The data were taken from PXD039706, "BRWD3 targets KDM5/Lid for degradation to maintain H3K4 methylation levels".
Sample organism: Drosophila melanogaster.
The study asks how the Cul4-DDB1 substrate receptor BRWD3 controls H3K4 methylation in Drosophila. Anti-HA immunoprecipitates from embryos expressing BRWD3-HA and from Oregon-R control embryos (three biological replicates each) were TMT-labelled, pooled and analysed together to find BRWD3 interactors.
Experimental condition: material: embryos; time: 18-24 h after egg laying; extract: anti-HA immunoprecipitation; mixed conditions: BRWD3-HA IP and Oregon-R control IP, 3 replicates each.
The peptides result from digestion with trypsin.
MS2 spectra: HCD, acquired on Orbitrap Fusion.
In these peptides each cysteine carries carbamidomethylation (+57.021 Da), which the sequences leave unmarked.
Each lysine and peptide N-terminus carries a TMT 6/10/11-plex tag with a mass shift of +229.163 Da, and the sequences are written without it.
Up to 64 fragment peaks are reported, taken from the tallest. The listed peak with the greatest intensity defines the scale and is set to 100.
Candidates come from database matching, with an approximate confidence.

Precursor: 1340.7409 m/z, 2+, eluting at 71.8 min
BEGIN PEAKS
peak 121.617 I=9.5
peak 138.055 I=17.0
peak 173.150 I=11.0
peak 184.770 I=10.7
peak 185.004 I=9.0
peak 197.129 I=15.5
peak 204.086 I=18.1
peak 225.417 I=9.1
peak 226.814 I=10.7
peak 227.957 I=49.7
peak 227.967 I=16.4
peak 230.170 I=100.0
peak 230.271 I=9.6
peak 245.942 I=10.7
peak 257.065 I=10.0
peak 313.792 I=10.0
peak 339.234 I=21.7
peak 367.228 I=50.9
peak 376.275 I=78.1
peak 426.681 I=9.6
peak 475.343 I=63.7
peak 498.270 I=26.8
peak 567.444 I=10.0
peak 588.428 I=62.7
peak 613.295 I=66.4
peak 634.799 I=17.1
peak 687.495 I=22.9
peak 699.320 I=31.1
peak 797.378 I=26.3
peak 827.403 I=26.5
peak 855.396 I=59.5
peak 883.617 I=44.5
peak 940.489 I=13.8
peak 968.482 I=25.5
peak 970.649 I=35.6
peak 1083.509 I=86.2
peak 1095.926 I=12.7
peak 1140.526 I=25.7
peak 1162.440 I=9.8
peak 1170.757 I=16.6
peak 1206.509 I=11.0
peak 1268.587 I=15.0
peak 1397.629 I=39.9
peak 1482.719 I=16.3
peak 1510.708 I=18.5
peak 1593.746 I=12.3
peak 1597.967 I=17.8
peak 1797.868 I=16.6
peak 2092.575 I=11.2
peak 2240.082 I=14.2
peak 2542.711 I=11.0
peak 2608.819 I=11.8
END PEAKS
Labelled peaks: y1 +K 376.275 | y2 +V 475.343 | y3 +L 588.428 | y4 +V 687.495 | y6 +PV 883.617 | y7 +S 970.649 | y9 +TV 1170.757 | y13 1597.967 | b1 +H 367.228 | b2 +M 498.270 | b3 +D 613.295 | b6 +GGQ 855.396 | b7 +I 968.482 | b8 +D 1083.509 | b9 +G 1140.526 | b10 +Q 1268.587 | b10^2+ 634.799 | b11 +E 1397.629 | b11^2+ 699.320 | b12 +I 1510.708 | b15 +TVS 1797.868 | b13-H2O 1593.746 | b13-H2O^2+ 797.378 | a1 339.234 | a6 827.403 | a7 940.489 | a12 1482.719 | internal-PV 197.129 | cleaved tag 230.170
Shortlist:
- HMDGGQIDGQEITVSPVVLVK | confident
Modifications: only the fixed ones
Chemical formula: C112[13C]8H200N28[15N]2O36S
Bonds covered: 16 of 20
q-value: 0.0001
Protein: LD23870p (RnpS1, Q9VHC0)
Protein positions: 280-300
Protein's organism: Drosophila melanogaster
Order not fixed by the main ion series: G4-Q6, T13-V14, P16-V17